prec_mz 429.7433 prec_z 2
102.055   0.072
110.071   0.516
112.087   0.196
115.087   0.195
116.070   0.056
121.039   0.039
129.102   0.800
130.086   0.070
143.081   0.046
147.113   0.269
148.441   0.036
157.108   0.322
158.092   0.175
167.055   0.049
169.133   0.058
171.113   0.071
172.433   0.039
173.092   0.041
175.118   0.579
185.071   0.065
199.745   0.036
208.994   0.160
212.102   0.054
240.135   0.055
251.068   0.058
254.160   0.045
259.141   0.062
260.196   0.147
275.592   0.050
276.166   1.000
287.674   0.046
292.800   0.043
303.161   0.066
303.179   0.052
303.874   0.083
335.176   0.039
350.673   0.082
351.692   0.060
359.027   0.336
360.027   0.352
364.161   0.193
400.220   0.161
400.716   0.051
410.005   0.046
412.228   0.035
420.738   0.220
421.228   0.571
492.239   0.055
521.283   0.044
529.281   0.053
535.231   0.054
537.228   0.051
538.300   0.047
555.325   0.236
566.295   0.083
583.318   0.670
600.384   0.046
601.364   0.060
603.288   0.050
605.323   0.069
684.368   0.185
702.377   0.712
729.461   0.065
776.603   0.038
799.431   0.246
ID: RPISETR (very high, 98%)
PTMs: none | Formula: C35H63N13O12 | Calculated monoisotopic mass: 857.4719 Da | Precursor mass error: +0.2 ppm | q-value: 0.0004 | Species: Homo sapiens | Measured neutral mass: 857.472 Da
Peak assignments: y1+ 175.118; y2+ 276.166; y4+ 492.239; y5+ 605.323; y6+ 702.377; y6++ 351.692; b2+ 254.160; b5+ 583.318; b6+ 684.368; y1-H2O+ 157.108; y1-NH3+ 158.092; y2-NH3+ 259.141; b5-NH3+ 566.295; a5+ 555.325; precursor-H2O++ 420.738; precursor-NH3++ 421.228; E immonium 102.055; R-NH3 immonium 112.087

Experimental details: Sample organism: Homo sapiens. Enzyme: trypsin. The spectra come from Q Exactive, and fragmentation was by HCD.